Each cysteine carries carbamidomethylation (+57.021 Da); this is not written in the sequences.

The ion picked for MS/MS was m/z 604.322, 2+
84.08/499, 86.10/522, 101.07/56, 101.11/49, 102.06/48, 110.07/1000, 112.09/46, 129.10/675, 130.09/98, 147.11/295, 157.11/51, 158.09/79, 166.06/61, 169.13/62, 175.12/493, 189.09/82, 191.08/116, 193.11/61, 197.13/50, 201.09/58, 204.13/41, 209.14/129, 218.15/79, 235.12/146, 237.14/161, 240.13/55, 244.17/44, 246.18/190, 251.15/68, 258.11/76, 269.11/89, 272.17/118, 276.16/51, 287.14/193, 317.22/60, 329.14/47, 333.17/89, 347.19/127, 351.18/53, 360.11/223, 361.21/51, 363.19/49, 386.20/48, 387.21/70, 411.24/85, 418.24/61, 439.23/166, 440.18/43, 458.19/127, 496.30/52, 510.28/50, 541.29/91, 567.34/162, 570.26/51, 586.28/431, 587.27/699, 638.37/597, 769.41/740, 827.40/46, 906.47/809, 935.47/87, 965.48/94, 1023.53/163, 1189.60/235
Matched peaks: immonium L/I = 86.10, immonium H = 110.07, immonium R-NH3 = 112.09, y1-H2O+ = 157.11, y1-NH3+ = 158.09, y1+ = 175.12, b2+ = 189.09, int IH = 251.15, int HM = 269.11, a4+ = 411.24, b4+ = 439.23, y4+ = 496.30, y9++ = 510.28, y5+ = 567.34, b5+ = 570.26, y6+ = 638.37, y7+ = 769.41, y8+ = 906.47
Top candidate: STIHMAAALHR (confidence 99%)
Modifications: none
Elemental formula: C51H86N18O14S
Monoisotopic mass: 1206.6292 Da
Explained intensity: 45%
Protein match: Deoxyribonucleoside regulator (deoR, A0ABY3ZAF0)
Observed mass: 1206.629 Da
Residues the ladder does not order: S1-T2, A8-H10

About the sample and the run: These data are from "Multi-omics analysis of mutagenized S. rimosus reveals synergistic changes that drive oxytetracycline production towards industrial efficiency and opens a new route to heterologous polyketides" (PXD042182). The sample originates from Streptomyces rimosus subsp. rimosus. Recorded for this sample: material: cells. Enzyme used for proteolysis: trypsin. Tandem mass spectra were obtained on Q Exactive HF. These are deconvoluted peaks, so an ion of higher charge, the precursor included, can appear at its 1+ m/z.